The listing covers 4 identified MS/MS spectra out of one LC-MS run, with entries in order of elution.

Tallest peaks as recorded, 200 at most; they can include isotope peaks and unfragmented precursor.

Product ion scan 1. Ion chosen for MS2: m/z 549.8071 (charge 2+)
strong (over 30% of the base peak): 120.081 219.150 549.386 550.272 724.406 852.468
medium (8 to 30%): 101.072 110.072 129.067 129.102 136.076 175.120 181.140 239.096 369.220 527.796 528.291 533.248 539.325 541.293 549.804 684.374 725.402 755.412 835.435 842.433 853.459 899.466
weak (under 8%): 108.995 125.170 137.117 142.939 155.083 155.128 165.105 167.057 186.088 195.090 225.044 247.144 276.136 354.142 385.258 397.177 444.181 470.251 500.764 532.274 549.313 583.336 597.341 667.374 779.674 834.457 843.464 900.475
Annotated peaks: {"120.081": "imm. F", "724.406": "y7", "219.150": "a2", "852.468": "y8", "101.072": "imm. Q", "549.804": "p(2+)", "539.325": "y5", "181.140": "y1", "835.435": "y8-NH3", "369.220": "y3", "541.293": "p-NH3(2+)", "276.136": "int. FQ", "834.457": "y8-H2O", "186.088": "int. QG", "247.144": "b2"}
Leading candidate: VFQGQGLSTR[Label:13C(6)]
Match confidence: 0.99
PTMs: a heavy SILAC label on R10
Cleavages seen: 5 of 9
Protein: Adhesion G protein-coupled receptor E5 (ADGRE5, P48960)

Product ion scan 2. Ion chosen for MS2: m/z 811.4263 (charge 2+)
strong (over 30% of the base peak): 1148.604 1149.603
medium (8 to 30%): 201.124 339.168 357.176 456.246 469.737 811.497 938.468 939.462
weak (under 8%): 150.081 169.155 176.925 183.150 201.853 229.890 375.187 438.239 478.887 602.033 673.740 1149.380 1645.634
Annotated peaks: {"1148.604": "y12", "1149.603": "y12+i", "938.468": "y10", "357.176": "b4-H2O", "201.124": "b2", "469.737": "y10(2+)", "456.246": "b5-H2O", "375.187": "b4"}
Leading candidate: VTSSVPLPSGSTSSPGR[Label:13C(6)]
Match confidence: 0.85
PTMs: a heavy SILAC label on R17
Cleavages seen: 4 of 16
Protein: Sorting nexin-17 (SNX17, Q15036)

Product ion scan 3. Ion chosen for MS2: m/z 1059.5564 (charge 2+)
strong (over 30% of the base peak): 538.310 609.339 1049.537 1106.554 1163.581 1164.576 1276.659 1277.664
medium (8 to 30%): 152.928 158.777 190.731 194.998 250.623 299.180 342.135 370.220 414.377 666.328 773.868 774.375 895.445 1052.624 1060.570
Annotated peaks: {"1163.581": "y15", "538.310": "y6", "1164.576": "y15+i", "1049.537": "y13", "609.339": "y7", "1277.664": "y16+i", "1276.659": "y16", "1106.554": "y14", "299.180": "y3", "370.220": "y4"}
Leading candidate: ISASGPESLLGGPGGASAAPAAGSK[Label:13C(6)15N(2)]
Match confidence: 0.90
PTMs: a heavy SILAC label on K25
Cleavages seen: 8 of 24
Protein: Inner nuclear membrane protein Man1 (LEMD3, Q9Y2U8)

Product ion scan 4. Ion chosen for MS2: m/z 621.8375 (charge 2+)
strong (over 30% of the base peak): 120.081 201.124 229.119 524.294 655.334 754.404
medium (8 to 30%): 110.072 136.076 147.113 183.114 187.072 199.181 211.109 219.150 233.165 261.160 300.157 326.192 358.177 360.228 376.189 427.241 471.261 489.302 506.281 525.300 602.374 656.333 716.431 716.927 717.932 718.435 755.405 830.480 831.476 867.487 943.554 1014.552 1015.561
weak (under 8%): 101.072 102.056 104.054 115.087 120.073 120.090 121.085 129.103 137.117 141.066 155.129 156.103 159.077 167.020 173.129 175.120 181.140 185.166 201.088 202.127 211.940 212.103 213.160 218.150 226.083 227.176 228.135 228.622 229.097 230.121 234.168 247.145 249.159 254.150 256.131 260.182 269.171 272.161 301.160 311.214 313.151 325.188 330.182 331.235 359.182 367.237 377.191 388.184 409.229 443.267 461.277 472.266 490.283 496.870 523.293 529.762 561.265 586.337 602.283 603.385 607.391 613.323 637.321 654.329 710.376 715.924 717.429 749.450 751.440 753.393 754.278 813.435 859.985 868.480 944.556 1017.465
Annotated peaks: {"524.294": "y6", "120.081": "imm. F", "655.334": "y7", "201.124": "a2", "754.404": "y8", "229.119": "b2", "233.165": "int. FL-CO", "376.189": "b3", "261.160": "int. FL", "326.192": "y4", "1014.552": "y10", "755.405": "y8+i", "525.300": "y6+i", "358.177": "b3-H2O", "656.333": "y7+i", "867.487": "y9", "1015.561": "y10+i", "506.281": "y6-H2O", "211.109": "b2-H2O", "427.241": "y5", "219.150": "int. VF-CO", "471.261": "b4-H2O", "360.228": "int. VFL", "137.117": "y1-H2O", "102.056": "a1", "185.166": "int. LV-CO", "377.191": "b3+i", "269.171": "y3", "121.085": "imm. F+i", "213.160": "int. LV", "155.129": "y1", "313.151": "int. PTGG", "141.066": "int. TG-H2O", "104.054": "imm. M", "637.321": "y7-H2O", "159.077": "int. TG", "202.127": "a2+i", "230.121": "b2+i", "409.229": "y5-H2O", "613.323": "p-NH3(2+)", "359.182": "b3-H2O+i", "234.168": "int. FL-CO+i", "247.145": "int. VF", "256.131": "int. PTG", "472.266": "b4-H2O+i"}
Leading candidate: EVFLVMPTGGGK[Label:13C(6)15N(2)]
Match confidence: 0.99
PTMs: a heavy SILAC label on K12
Cleavages seen: 9 of 11
Protein: ATP-dependent DNA helicase Q1 (RECQL, P46063)

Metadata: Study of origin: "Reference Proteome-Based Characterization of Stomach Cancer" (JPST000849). Taxon: Homo sapiens. Quantitative proteomic characterization of stomach (gastric) cancer cell lines using a SILAC-labelled reference proteome as an internal standard. Several gastric cancer cell lines (SNU-1, SNU-5, SNU-16, MKN-45, MKN-74) were analysed with replicates and peptide fractionation. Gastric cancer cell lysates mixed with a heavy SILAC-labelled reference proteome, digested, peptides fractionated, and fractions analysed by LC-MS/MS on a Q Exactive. Experimental condition: strain: SNU-16; material: cells; health: stomach cancer; fraction: fraction 6. Digestion was done with trypsin. Instrument used: Q Exactive. Fragmentation used: HCD.